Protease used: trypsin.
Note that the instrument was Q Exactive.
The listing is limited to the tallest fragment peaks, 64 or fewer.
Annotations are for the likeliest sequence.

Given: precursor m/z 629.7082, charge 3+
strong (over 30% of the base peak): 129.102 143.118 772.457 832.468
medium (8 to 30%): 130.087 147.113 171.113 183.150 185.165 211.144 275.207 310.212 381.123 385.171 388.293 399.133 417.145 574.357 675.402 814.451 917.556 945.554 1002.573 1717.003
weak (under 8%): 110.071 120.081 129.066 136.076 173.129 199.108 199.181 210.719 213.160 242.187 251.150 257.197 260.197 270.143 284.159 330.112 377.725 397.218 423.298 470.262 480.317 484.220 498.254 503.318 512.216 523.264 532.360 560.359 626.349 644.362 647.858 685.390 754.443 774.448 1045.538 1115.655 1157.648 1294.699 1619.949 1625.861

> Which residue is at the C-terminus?
It is lysine (K).

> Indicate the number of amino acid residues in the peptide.
Peptide length = 19 residues.

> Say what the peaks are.
147.113 [y(1) +K], 275.207 [y(2) +K], 388.293 [y(3) +I], 503.318 [y(4) +D], 574.357 [y(5) +A], 675.402 [y(6) +T], 772.457 [y(7) +P], 1157.648 [y(12)], 1294.699 [y(13) +H], 647.858 [y(13)++], 1619.949 [y(16) +LVL], 1717.003 [y(17) +P], 171.113 [b(2) +GL], 480.317 [b(5) +PLV], 945.554 [b(10)], 1002.573 [b(11) +G], 1115.655 [b(12) +I], 129.102 [y(1)-H2O], 130.087 [y(1)-NH3], 257.197 [y(2)-H2O], 754.443 [y(7)-H2O], 377.725 [y(7)-H2O++], 143.118 [a(2)], 917.556 [a(10)], 183.150 [internal LP-CO], 185.165 [internal LV-CO], 199.108 [internal PT], 211.144 [internal LP], 213.160 [internal LV], 242.187 [internal IK], 251.150 [internal LH], 270.143 [internal PTA], 310.212 [internal PLV], 385.171 [internal PTAD], 423.298 [internal LPLV], 498.254 [internal PTADI], 560.359 [internal PLVLH], 626.349 [internal PTADIK], 110.071 [immonium H]

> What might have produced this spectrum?
GLPLVLHGGTGIPTADIKK
Confidence: very strong, 99%